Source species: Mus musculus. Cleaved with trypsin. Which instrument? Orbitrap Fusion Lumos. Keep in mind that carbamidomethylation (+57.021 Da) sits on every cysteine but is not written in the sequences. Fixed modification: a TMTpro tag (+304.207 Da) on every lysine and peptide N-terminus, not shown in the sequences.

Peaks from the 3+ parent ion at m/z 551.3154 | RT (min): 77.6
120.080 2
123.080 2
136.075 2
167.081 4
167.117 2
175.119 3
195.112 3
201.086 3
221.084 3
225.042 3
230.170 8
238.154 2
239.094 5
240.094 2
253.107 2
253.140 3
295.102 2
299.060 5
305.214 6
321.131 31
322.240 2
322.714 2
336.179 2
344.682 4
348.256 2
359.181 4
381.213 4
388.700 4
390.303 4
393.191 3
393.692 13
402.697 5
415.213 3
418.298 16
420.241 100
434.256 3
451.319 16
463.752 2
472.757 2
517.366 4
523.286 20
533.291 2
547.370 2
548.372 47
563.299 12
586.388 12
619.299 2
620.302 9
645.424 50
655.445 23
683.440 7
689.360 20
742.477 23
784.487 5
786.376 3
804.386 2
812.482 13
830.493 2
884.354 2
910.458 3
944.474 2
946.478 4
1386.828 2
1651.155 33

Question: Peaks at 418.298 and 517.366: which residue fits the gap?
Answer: The gap amounts to 99.068; the matching residue is valine (V) at residue mass 99.068.

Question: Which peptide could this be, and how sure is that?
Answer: LVS[Phospho]PEPPPK - 0.99

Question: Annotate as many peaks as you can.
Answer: y1+ 451.319 | y2+ 548.372 | y3+ 645.424 | y4+ 742.477 | b1+ 418.298 | b2+ 517.366 | b5+ 910.458 | b3-H3PO4+ 586.388 | b4-H3PO4+ 683.440 | b5-H3PO4+ 812.482 | a1+ 390.303 | intact tag 305.214

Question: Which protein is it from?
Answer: Band 4.1-like protein 1 (Epb41l1, Q9Z2H5), residues 376 to 384.

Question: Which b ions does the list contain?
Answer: b1, b2 and b5.

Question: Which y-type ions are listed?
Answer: y1, y2, y3 and y4.